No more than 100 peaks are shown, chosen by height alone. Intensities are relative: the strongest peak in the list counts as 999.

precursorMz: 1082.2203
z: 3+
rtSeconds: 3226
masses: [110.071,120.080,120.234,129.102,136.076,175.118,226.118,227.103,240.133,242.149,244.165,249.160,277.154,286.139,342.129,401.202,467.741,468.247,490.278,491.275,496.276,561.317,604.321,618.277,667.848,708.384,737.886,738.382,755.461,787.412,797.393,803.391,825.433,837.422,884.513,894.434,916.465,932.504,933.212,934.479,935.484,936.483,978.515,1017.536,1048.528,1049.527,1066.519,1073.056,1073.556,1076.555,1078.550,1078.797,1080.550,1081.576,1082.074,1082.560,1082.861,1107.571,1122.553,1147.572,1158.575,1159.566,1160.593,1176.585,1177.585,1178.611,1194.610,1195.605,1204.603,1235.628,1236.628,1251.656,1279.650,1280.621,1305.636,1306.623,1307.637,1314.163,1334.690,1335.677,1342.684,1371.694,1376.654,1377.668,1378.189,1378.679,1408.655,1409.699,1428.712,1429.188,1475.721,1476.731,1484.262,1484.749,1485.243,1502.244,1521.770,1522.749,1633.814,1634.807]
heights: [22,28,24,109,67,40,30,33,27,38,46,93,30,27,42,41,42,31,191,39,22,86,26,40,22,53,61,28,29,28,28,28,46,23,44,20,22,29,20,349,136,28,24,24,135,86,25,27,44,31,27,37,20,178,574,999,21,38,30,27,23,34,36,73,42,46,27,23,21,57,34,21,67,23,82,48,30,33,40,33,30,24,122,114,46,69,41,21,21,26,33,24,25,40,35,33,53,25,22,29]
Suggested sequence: YLPEDYLGKVYGIVGTVAEQNPEFAPFAR as its M+1 isotope (strong)
Formula: C152H223N35O44
Theoretical neutral mass: 3242.6288 Da
Matched intensity: 40%
Bonds covered: 16 of 28
Precursor neutral mass: 3243.639 Da (M+1 peak)
Stretches of unproven order: Y1-L2, P3-D5, Y6-L7, G8-V10, Y11-V14, G15-T16, P26-A28
Interpreted peaks: 175.118 is y_1; 490.278 is y_4; 561.317 is y_5; 708.384 is y_6; 837.422 is y_7; 934.479 is y_8; 467.741 is y_8^2; 1048.528 is y_9; 1176.585 is y_10; 1305.636 is y_11; 1376.654 is y_12; 1475.721 is y_13; 1633.814 is y_15; 1484.262 is y_27^2; 277.154 is b_2; 618.277 is b_5; 894.434 is b_7; 1178.611 is b_10; 916.465 is y_8-H2O; 1158.575 is y_10-H2O; 1159.566 is y_10-NH3; 1160.593 is b_10-H2O; 825.433 is b_15-H2O^2; 249.160 is a_2; 227.103 is internal PE; 342.129 is internal PED; 401.202 is internal TVAE; 120.080 is imm(F); 136.076 is imm(Y); 468.247 is y_8^2+i; 935.484 is y_8+i; 936.483 is y_8+2i; 1049.527 is y_9+i; 1177.585 is y_10+i; 1377.668 is y_12+i; 1378.679 is y_12+2i; 1476.731 is y_13+i; 1634.807 is y_15+i

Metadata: Source species: Akkermansia muciniphila ATCC BAA-835. Digestion enzyme: trypsin. The measurements used Orbitrap Exploris 480 as the mass spectrometer and HCD for fragmentation.